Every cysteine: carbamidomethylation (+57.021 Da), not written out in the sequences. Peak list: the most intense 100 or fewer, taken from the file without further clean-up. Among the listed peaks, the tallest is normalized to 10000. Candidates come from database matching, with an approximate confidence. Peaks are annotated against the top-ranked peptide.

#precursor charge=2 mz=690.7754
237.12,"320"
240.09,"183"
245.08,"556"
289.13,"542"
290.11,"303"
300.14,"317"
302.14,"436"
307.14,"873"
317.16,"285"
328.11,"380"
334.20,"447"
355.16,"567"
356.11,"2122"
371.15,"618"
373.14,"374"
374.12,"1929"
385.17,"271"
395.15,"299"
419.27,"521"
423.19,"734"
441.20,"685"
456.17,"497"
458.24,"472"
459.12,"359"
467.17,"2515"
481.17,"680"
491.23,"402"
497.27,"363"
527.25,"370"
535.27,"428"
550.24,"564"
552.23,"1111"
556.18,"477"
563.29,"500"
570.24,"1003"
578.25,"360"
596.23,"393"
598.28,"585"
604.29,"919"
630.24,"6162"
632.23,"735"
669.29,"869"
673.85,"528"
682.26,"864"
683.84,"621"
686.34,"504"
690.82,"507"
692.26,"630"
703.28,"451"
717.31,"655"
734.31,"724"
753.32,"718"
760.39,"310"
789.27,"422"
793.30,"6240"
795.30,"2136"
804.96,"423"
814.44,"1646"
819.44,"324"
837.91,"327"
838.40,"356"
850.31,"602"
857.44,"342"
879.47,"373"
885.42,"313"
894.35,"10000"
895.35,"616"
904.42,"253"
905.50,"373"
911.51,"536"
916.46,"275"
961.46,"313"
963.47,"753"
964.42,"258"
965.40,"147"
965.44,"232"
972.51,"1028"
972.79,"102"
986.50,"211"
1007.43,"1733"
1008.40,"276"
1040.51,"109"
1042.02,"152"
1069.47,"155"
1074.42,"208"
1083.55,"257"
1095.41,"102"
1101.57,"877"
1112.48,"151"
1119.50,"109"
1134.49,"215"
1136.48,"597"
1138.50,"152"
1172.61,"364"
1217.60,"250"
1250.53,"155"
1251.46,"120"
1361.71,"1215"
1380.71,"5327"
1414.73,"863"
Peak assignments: 894.35 [y6], 793.30 [y5], 630.24 [y4], 467.17 [y3], 356.11 [b3-H2O], 374.12 [b3], 1007.43 [y7], 570.24 [b5-H2O], 682.26 [precursor-NH3^2+], 895.35 [y6 M+1], 1136.48 [y8], 245.08 [b2], 289.13 [y2-H2O], 1074.42 [b8]
Best hit: EN[+0.9840]ELTYYCCK
Match probability: 95%
Next best: none in contention
Modified residues: deamidation on N2; Chemical formula: C58H85N13O22S2; Monoisotopic mass: 1379.5374 Da; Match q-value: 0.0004; From protein: CD59 glycoprotein (CD59, P13987); Residues: 81-90; Residues the ladder does not order: E1-N2, C9-K10

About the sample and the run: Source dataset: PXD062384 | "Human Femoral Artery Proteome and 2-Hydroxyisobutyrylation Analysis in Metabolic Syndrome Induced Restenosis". Source organism: Homo sapiens. Proteolysis was carried out with trypsin. The spectra were recorded on timsTOF Pro. Peaks come from MaxQuant's processed lists, in which most multiply charged fragments are given as 1+.